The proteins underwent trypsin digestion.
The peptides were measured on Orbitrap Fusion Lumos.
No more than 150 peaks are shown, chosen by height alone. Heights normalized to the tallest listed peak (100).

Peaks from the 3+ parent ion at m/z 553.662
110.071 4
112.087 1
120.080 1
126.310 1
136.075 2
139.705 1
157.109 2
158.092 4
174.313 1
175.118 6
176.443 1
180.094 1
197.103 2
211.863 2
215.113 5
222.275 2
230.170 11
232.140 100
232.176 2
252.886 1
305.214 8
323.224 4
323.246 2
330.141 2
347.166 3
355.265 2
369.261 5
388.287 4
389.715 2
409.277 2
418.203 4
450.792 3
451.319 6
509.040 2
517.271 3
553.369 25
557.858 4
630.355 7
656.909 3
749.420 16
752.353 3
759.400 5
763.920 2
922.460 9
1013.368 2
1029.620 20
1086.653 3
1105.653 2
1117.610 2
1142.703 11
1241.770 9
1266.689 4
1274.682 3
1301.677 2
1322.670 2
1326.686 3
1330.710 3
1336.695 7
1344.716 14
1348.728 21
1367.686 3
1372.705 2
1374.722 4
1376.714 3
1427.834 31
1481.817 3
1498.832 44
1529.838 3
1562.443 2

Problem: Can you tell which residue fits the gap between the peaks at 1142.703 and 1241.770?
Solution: The gap comes to 99.067. The residue that fits is valine (V), residue mass 99.068.

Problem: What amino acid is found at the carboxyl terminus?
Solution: The residue is arginine (R).

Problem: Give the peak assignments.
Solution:
m/z 112.09: immonium R-NH3
m/z 136.08: immonium Y
m/z 157.11: y1-H2O
m/z 158.09: y1-NH3
m/z 175.12: y1
m/z 215.11: y2-NH3
m/z 232.14: y2
m/z 305.21: intact tag
m/z 330.14: y3-NH3
m/z 347.17: y3
m/z 369.26: b1^2+
m/z 418.20: y4
m/z 450.79: b2^2+
m/z 517.27: y5
m/z 630.36: y6
m/z 656.91: b6^2+
m/z 759.40: y7
m/z 922.46: y8
m/z 1029.62: b3
m/z 1142.70: b4
m/z 1241.77: b5
m/z 1427.83: b7

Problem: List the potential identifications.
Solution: [TMTpro]-K[TMTpro]YEIVADGR
Est. probability: 99%
Not ruled out: n/a

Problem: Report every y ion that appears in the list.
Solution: y1, y2, y3, y4, y5, y6, y7 and y8.

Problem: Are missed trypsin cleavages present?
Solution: The number of missed sites is 1: after K1.

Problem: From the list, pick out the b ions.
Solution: b1, b2, b3, b4, b5, b6 and b7.

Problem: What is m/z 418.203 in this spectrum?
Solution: The signal at m/z 418.203 corresponds to y4, namely the last 4 residues (ADGR), charge 1+.